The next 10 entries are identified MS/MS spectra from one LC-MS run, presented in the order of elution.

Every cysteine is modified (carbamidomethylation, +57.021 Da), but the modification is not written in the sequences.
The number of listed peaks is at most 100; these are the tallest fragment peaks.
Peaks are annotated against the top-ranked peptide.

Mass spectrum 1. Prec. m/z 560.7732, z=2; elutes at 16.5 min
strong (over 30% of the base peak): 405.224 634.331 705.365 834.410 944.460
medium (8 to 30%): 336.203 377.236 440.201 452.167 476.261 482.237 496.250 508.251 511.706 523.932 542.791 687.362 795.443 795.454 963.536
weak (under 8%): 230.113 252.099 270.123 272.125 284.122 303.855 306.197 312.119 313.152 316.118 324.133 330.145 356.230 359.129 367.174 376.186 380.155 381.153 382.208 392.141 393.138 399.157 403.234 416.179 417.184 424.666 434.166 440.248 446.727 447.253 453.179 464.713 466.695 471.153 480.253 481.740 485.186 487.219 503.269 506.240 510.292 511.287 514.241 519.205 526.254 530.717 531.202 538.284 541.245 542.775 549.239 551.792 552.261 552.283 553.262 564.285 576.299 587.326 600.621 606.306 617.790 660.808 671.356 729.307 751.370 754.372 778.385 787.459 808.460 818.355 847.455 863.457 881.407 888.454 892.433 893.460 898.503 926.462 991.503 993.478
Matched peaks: 230.11 (y3); 367.17 (y4); 480.25 (y5); 634.33 (y7); 705.37 (y8); 834.41 (y9); 481.74 (y10 2+); 416.18 (b4); 487.22 (b5); 754.37 (b8); 944.46 (y10-H2O); 399.16 (b4-NH3); 552.26 (p-NH3 2+); 405.22 (PGLH internal)
Best hit: TGQEAPGLHPGG
Match confidence: 0.99
Elemental formula: C47H73N15O17; Calculated monoisotopic mass: 1119.5309 Da; Cleavages seen: 7 of 11; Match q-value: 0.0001

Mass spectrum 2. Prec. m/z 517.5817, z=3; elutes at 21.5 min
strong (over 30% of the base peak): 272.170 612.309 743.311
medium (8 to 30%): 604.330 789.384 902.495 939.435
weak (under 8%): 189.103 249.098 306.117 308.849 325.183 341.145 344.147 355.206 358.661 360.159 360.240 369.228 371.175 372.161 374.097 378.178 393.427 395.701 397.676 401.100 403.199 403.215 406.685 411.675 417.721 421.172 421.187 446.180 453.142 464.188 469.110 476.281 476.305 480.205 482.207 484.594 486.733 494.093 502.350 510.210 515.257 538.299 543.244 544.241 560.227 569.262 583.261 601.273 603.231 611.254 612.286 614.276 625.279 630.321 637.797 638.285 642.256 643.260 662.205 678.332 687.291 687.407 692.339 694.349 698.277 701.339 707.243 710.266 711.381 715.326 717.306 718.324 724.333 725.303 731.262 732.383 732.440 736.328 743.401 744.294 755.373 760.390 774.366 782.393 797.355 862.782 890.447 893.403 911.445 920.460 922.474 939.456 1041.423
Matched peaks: 272.17 (y2); 515.26 (y5); 612.31 (y6); 711.38 (y7); 922.47 (y10); 482.21 (b5); 743.31 (b8); 372.16 (b8 2+); 939.44 (b10); 694.35 (y7-NH3); 464.19 (b5-H2O); 611.25 (b6-H2O); 725.30 (b8-H2O); 411.68 (b9-H2O 2+); 341.15 (PGAD internal)
Best hit: EAHGSFGGPVPGADPR
Match confidence: 0.90
Elemental formula: C67H99N21O22; Calculated monoisotopic mass: 1549.7274 Da; Cleavages seen: 7 of 15; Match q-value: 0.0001

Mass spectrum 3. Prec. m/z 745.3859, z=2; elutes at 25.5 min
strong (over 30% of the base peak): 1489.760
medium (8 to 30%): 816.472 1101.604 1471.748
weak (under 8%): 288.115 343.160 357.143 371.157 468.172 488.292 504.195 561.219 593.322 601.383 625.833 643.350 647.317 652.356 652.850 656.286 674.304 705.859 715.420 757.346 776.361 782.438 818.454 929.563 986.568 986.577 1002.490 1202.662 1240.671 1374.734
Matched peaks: 488.29 (y4); 601.38 (y5); 715.42 (y6); 816.47 (y7); 929.56 (y8); 986.58 (y9); 1101.60 (y10); 1202.66 (y11); 652.36 (y12 2+); 1374.73 (y13); 288.12 (b3); 504.20 (b5); 561.22 (b6); 674.30 (b7); 1002.49 (b10); 593.32 (y11-NH3 2+); 643.35 (y12-H2O 2+); 371.16 (b4-H2O); 656.29 (b7-H2O); 757.35 (b8-H2O); 1489.76 (p)
Best hit: DATTDGLTNLANRK
Match confidence: 0.99
Elemental formula: C60H104N20O24; Calculated monoisotopic mass: 1488.7532 Da; Cleavages seen: 10 of 13; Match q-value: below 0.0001

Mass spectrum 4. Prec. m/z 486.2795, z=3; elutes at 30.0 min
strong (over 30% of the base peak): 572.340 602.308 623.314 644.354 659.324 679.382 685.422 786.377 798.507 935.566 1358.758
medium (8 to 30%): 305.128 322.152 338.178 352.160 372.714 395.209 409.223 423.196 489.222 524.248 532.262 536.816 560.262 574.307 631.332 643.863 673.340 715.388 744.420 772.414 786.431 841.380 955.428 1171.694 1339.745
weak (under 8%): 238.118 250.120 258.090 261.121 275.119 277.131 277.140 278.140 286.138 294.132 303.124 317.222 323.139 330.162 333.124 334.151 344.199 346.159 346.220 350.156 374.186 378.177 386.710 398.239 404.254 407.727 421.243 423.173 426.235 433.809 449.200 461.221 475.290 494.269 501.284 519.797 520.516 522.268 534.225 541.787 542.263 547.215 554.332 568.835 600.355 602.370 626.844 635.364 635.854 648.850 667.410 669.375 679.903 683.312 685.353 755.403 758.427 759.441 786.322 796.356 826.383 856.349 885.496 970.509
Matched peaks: 317.22 (y3); 404.25 (y4); 475.29 (y5); 572.34 (y6); 685.42 (y7); 798.51 (y8); 935.57 (y9); 536.82 (y10 2+); 1171.69 (y11); 643.86 (y12 2+); 679.38 (y13 2+); 286.14 (b3); 522.27 (b5); 659.32 (b6); 330.16 (b6 2+); 772.41 (b7); 386.71 (b7 2+); 885.50 (b8); 554.33 (y6-H2O); 667.41 (y7-H2O); 1339.75 (y13-H2O); 494.27 (a5); 631.33 (a6); 352.16 (DVH internal); 423.20 (ADVH internal); 426.24 (PASGL internal); 489.22 (DVHH internal)
Best hit: VADVHHLLPASGLK
Match confidence: 0.99
Elemental formula: C66H109N19O18; Calculated monoisotopic mass: 1455.8198 Da; Cleavages seen: 11 of 13; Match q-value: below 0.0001

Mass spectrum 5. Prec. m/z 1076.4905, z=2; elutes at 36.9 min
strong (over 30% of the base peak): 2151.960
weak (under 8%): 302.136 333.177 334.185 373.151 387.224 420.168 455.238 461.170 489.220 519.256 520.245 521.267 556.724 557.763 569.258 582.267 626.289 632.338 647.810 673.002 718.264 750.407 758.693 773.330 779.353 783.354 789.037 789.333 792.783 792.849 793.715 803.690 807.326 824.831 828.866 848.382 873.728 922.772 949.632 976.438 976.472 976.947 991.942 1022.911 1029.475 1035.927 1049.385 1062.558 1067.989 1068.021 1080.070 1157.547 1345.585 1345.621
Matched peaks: 333.18 (y3); 519.26 (y4); 632.34 (y5); 1029.48 (y8); 1157.55 (y9); 1345.62 (y11); 783.35 (y13 2+); 976.44 (y17 2+); 302.14 (b3); 569.26 (b6-H2O); 626.29 (b7-H2O); 789.33 (b8-H2O); 1067.99 (p-NH3 2+); 2151.96 (p); 976.95 (y17 2+ 13C)
Best hit: AETIGDGYSTQEMHLWDAK
Match confidence: 0.99
Elemental formula: C93H138N24O33S; Calculated monoisotopic mass: 2150.9579 Da; Cleavages seen: 9 of 18; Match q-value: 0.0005

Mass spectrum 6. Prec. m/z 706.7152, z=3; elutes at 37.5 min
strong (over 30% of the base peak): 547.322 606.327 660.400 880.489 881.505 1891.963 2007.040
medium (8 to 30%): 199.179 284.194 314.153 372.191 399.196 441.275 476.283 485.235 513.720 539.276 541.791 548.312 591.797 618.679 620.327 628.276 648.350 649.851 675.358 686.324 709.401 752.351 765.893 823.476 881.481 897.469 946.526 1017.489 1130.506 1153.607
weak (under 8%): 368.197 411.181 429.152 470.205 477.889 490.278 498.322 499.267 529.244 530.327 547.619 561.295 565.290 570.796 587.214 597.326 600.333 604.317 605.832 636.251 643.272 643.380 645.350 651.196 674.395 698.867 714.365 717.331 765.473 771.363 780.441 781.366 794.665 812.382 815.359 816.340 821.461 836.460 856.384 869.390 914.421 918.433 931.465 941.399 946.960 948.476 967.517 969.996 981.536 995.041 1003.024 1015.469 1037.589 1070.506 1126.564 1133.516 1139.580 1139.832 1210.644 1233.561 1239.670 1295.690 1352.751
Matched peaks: 476.28 (y4); 547.32 (y5); 660.40 (y6); 823.48 (y7); 880.49 (y8); 490.28 (y9 2+); 1891.96 (y20); 1003.02 (y21 2+); 284.19 (b3); 967.52 (b11); 541.79 (b12 2+); 1139.58 (b13); 1295.69 (b15); 648.35 (b15 2+); 643.38 (y6-NH3); 561.30 (b13-H2O 2+); 199.18 (a2)
Best hit: IIGGRPGTGGTDGVGYLASTLR
Match confidence: 0.99
Elemental formula: C91H152N28O30; Calculated monoisotopic mass: 2117.1229 Da; Cleavages seen: 11 of 21; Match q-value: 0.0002

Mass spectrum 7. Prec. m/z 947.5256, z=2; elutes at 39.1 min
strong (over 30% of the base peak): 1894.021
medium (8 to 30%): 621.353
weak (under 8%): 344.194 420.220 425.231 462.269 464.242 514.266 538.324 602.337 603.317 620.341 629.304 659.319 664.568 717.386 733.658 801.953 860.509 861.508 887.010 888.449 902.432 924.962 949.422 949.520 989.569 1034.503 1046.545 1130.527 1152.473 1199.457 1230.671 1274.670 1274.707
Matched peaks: 860.51 (y8); 989.57 (y9); 1274.71 (y12); 801.95 (y16 2+); 420.22 (b4); 620.34 (b6); 717.39 (b7); 1034.50 (b10); 602.34 (b6-H2O); 603.32 (b6-NH3); 888.45 (b9-NH3); 1894.02 (p)
Best hit: YKGASLPSTESLATTLVR
Match confidence: 0.90
Elemental formula: C83H140N22O28; Calculated monoisotopic mass: 1893.0207 Da; Cleavages seen: 6 of 17; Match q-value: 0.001

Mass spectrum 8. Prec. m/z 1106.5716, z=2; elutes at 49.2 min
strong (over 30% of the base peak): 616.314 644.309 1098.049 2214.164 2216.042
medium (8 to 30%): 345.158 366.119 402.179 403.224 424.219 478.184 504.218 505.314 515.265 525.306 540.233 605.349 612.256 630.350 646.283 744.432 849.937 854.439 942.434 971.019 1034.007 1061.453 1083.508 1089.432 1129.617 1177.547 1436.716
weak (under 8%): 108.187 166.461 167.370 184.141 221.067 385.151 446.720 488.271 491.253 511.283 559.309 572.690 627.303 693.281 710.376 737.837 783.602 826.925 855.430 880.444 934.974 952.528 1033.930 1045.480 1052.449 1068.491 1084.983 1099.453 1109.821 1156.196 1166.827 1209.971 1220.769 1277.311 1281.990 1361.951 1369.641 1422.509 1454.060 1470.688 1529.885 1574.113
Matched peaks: 403.22 (y5); 630.35 (y8); 1129.62 (y13); 345.16 (b3); 402.18 (b4); 515.27 (b5); 644.31 (b6); 854.44 (b8); 1083.51 (b10); 616.31 (a6); 1098.05 (p-NH3 2+); 612.26 (PLNDGD internal)
Best hit: CLAGLEPLNDGDLTIAGVAAGGK
Match confidence: 0.90
Elemental formula: C94H158N26O33S; Calculated monoisotopic mass: 2211.1205 Da; Cleavages seen: 8 of 22; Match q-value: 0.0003

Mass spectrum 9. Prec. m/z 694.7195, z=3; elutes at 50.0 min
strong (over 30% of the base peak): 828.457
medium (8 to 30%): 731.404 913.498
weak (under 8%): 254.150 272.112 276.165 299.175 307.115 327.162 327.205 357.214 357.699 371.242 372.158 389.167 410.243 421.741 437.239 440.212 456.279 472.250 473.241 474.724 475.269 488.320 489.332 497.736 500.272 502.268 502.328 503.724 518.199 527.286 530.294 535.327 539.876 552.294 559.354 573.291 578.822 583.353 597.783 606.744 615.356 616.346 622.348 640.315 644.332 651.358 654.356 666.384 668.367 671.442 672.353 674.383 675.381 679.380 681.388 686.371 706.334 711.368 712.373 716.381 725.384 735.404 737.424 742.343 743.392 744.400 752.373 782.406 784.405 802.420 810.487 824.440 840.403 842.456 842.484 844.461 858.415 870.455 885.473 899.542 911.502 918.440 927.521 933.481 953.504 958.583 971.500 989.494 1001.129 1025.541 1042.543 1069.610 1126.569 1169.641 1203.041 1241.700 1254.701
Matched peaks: 276.17 (y2); 488.32 (y4); 559.35 (y5); 674.38 (y6); 731.40 (y7); 828.46 (y8); 927.52 (y9); 1169.64 (y11); 573.29 (b6); 686.37 (b7); 743.39 (b8); 842.46 (b9); 913.50 (b10); 1042.54 (b11); 1254.70 (b13); 371.24 (y3-H2O); 357.70 (y7-NH3 2+); 254.15 (b3-H2O); 668.37 (b7-H2O); 725.38 (b8-H2O); 824.44 (b9-H2O); 389.17 (SVSD internal); 440.21 (PGDAV internal)
Best hit: LASVSDIGVAEIVPGDAVLTR
Match confidence: 0.99
Elemental formula: C91H156N24O31; Calculated monoisotopic mass: 2081.1368 Da; Cleavages seen: 13 of 20; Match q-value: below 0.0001

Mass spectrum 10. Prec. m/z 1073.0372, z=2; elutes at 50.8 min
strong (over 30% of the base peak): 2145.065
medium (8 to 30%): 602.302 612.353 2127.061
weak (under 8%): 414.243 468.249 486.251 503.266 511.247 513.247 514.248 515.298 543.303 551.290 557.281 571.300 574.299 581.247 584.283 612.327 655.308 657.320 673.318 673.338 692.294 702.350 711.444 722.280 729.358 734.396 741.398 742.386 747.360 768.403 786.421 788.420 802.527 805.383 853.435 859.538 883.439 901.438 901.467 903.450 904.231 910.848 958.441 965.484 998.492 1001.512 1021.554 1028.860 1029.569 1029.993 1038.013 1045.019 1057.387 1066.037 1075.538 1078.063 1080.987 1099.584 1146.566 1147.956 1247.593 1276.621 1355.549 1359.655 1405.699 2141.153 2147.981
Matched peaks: 414.24 (y4); 515.30 (y5); 612.35 (y6); 741.40 (y7); 998.49 (y9); 1359.66 (y12); 602.30 (b7); 673.34 (b8); 786.42 (b9); 901.44 (b10); 1276.62 (b13); 513.25 (b6-H2O); 584.28 (b7-H2O); 768.40 (b9-H2O); 883.44 (b10-H2O); 574.30 (a7); 2145.07 (p)
Best hit: AGTLGMAALDVFEQEPTPAAR
Match confidence: 0.99
Elemental formula: C93H149N25O31S; Calculated monoisotopic mass: 2144.0572 Da; Cleavages seen: 10 of 20; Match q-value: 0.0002

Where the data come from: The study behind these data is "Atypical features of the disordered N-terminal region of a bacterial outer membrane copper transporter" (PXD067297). The sample was obtained from Caulobacter vibrioides NA1000. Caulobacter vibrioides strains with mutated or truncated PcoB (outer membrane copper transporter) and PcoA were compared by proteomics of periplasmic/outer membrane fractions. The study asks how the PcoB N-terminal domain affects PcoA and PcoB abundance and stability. Sample details: strain: NA1000; medium: PYE. Enzymatic digestion was performed using trypsin. Tandem mass spectra were obtained on timsTOF Pro.